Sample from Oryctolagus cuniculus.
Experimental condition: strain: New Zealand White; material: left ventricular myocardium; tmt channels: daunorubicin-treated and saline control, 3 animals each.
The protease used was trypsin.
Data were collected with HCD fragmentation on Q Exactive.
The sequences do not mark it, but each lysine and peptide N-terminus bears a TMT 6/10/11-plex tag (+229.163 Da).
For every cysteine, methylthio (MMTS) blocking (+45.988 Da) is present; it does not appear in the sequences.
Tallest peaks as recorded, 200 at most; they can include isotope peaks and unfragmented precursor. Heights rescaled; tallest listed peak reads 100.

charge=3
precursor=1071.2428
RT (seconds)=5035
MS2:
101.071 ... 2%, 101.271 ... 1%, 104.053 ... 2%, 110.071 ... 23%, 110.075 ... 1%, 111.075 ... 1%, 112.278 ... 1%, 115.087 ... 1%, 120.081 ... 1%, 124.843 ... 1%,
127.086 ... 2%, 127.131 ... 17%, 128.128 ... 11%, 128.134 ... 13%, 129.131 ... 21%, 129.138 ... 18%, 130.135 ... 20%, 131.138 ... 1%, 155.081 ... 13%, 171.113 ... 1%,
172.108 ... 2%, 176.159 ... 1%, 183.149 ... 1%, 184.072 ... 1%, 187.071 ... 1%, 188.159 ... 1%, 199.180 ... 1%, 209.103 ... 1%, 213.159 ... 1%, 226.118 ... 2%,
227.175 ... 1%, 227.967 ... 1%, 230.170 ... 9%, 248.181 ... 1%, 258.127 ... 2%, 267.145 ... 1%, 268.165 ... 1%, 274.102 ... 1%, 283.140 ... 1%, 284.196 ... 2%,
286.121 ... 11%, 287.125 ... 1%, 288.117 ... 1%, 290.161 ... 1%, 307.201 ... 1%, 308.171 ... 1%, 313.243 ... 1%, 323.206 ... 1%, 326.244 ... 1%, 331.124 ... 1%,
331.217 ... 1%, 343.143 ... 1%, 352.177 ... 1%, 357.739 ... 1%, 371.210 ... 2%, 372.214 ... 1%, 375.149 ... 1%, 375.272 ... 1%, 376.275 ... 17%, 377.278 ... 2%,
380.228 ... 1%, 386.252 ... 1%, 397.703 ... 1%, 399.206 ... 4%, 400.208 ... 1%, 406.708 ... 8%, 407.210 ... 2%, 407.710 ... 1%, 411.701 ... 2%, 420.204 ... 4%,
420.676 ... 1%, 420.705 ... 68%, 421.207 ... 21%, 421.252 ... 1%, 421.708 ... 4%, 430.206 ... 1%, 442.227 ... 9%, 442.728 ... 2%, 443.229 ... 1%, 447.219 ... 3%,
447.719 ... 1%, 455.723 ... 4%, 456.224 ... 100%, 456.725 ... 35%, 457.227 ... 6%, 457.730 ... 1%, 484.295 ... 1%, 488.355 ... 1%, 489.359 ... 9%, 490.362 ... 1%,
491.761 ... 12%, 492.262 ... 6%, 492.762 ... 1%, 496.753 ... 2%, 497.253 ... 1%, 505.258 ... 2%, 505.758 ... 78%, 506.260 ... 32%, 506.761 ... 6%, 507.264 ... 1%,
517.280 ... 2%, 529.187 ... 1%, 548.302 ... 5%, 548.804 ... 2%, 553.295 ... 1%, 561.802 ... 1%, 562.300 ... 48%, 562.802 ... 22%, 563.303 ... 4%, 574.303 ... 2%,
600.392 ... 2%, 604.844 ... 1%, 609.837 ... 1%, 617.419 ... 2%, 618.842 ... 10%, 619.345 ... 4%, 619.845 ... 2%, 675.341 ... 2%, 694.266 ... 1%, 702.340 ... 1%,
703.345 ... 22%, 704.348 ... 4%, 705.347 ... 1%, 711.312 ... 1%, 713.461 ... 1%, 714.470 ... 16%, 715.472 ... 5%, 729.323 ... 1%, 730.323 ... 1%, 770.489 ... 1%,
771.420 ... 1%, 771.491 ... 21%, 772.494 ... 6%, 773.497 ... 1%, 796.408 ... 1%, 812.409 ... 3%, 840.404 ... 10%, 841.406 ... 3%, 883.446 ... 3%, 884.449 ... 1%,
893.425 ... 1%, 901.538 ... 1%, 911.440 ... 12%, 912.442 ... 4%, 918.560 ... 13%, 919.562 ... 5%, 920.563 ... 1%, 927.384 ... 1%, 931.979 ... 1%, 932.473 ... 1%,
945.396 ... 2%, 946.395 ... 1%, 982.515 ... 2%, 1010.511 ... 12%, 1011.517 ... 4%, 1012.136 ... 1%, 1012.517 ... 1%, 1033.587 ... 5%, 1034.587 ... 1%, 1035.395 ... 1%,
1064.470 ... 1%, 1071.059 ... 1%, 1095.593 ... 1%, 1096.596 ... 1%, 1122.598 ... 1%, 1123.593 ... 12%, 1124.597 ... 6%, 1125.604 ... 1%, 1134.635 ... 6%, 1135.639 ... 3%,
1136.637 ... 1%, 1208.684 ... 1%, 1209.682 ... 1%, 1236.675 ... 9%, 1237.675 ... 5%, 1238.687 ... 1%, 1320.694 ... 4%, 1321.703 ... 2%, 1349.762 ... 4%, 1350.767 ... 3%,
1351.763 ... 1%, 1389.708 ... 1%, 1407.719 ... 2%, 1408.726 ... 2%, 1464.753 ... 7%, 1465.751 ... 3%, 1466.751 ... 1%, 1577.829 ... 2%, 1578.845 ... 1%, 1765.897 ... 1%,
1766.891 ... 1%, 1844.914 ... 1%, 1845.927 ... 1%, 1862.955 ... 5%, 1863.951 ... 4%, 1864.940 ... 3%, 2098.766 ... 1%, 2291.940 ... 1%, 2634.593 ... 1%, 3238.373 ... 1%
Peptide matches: {"TGEGEHAVLLLPGMLGSGETDFGPQLK": "almost certain"}
Mods: only the fixed ones
Molecular formula: C137[13C]8H233N33[15N]2O44S
Precursor error: +2.0 ppm
Explained intensity: 89%
Bonds covered: 23 of 26
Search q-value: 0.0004
Protein match: Biphenyl hydrolase like (BPHL, A0A5F9DHE0)
Position in protein: 90-116
Residues whose order the peaks leave open: G2-E3, G13-M14, G18-E19
Annotated peaks: 456.224 is b7(2+) | 505.758 is b8(2+) | 420.705 is b6(2+) | 562.300 is b9(2+) | 456.725 is b7(2+) iso1 | 506.260 is b8(2+) iso1 | 110.071 is immonium H | 703.345 is b5 | 562.802 is b9(2+) iso1 | 129.131 is tag reporter | 421.207 is b6(2+) iso1 | 771.491 is y5 | 130.135 is tag reporter | 129.138 is tag reporter | 376.275 is y1 | 127.131 is tag reporter | 714.470 is y4 | 128.134 is tag reporter | 918.560 is y6 | 155.081 is internal PG | 1010.511 is b8 | 1123.593 is b9 | 911.440 is b7 | 286.121 is internal PGM | 128.128 is tag reporter | 840.404 is b6 | 618.842 is b10(2+) | 1236.675 is b10 | 489.359 is y2 | 230.170 is cleaved tag | 1464.753 is y12 | 506.761 is b8(2+) iso2 | 772.494 is y5 iso1 | 1124.597 is b9 iso1 | 1134.635 is y8 | 457.227 is b7(2+) iso2 | 919.562 is y6 iso1 | 715.472 is y4 iso1 | 1237.675 is b10 iso1 | 1862.955 is y16 | 1033.587 is y7 | 704.348 is b5 iso1 | 421.708 is b6(2+) iso2 | 619.345 is b10(2+) iso1 | 563.303 is b9(2+) iso2 | 399.206 is internal LPGM | 1349.762 is b11 | 912.442 is b7 iso1 | 1320.694 is y10 | 1863.951 is y16 iso1 | 1011.517 is b8 iso1 | 447.219 is b7-H2O(2+) | 1465.751 is y12 iso1 | 812.409 is a6 | 1135.639 is y8 iso1 | 1350.767 is b11 iso1 | 883.446 is y15(2+) | 841.406 is b6 iso1 | 1864.940 is y16 iso2 | 517.280 is b3 | 377.278 is y1 iso1 | 1577.829 is y13 | 1321.703 is y10 iso1 | 1407.719 is y11 | 104.053 is immonium M | 496.753 is b8-H2O(2+) | 101.071 is immonium Q | 619.845 is b10(2+) iso2 | 574.303 is b4 | 617.419 is y3 | 982.515 is a8 | 1408.726 is y11 iso1 | 127.086 is internal PG-CO | 411.701 is b6-H2O(2+) | 226.118 is internal PQ | 600.392 is y3-NH3 | 284.196 is internal AVL | 287.125 is internal PGM iso1 | 357.739 is y4(2+) | 1095.593 is a9 | 931.979 is y16(2+) | 490.362 is y2 iso1 | 1238.687 is b10 iso2 | 1125.604 is b9 iso2 | 268.165 is internal LPG | 1466.751 is y12 iso2 | 1034.587 is y7 iso1 | 1208.684 is a10 | 227.175 is internal LL | 199.180 is internal LL-CO | 507.264 is b8(2+) iso3 | 283.140 is internal GPQ | 187.071 is internal GE | 920.563 is y6 iso2 | 213.159 is internal VL | 120.081 is immonium F | 1765.897 is y15 | 1096.596 is a9 iso1 | 893.425 is b7-H2O | 1766.891 is y15 iso1 | 609.837 is b10-H2O(2+) | 553.295 is b9-H2O(2+) | 131.138 is tag reporter | 1845.927 is y16-NH3 | 773.497 is y5 iso2 | 308.171 is internal HAV | 1351.763 is b11 iso2 | 901.538 is y6-NH3 | 111.075 is immonium H iso1 | 331.217 is b1 | 447.719 is b7-H2O(2+) iso1 | 209.103 is internal HA | 331.124 is internal GSGE | 171.113 is internal AV | 457.730 is b7(2+) iso3 | 1209.682 is a10 iso1 | 497.253 is b8-H2O(2+) iso1 | 1578.845 is y13 iso1 | 326.244 is internal VLL | 1389.708 is y11-H2O | 375.149 is internal SGET | 400.208 is internal LPGM iso1 | 1136.637 is y8 iso2 | 386.252 is y5(2+) | 705.347 is b5 iso2 | 288.117 is internal GET | 274.102 is internal SGE | 421.252 is internal HAVL | 932.473 is y16(2+) iso1 | 1012.517 is b8 iso2 | 430.206 is internal FGPQ